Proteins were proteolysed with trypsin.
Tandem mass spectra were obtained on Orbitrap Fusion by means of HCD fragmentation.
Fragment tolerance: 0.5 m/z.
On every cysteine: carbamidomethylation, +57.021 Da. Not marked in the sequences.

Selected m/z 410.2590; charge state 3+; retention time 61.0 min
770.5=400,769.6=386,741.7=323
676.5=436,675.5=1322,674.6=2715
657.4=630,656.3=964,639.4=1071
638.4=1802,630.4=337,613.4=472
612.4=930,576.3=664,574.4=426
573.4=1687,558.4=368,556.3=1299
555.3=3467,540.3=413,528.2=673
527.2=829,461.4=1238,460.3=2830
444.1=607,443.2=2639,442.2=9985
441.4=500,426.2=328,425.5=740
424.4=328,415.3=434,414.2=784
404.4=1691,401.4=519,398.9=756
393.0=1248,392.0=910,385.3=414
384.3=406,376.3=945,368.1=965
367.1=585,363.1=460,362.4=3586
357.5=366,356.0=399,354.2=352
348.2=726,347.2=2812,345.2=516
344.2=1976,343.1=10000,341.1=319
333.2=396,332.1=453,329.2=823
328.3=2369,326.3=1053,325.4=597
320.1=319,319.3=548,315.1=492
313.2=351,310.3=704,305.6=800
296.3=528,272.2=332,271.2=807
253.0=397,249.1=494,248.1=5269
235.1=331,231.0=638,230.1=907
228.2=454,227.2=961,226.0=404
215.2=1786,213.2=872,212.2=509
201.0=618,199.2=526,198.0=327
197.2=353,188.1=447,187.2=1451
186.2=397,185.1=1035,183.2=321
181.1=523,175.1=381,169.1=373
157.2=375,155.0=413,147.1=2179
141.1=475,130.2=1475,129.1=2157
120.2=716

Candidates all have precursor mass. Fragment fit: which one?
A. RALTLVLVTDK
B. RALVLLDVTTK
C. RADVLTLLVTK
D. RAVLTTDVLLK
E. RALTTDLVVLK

C
The counts of b and y ions that match are 8 for A, 6 for B, 17 for C, 6 for D and 8 for E.

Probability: 0.99
Peak annotations:
a1 or y1-H2O	129.1
y1	147.1
y2-H2O	230.1
y2	248.1
b3	343.1
y3	347.2
b7-H2O^2	376.3
parent-H2O^3	404.4
b4	442.2
y4	460.3
b5	555.3
b5 iso1	556.3
y5	573.4
y5 iso1	574.4
b6	656.3
y6	674.6
y6 iso1	675.5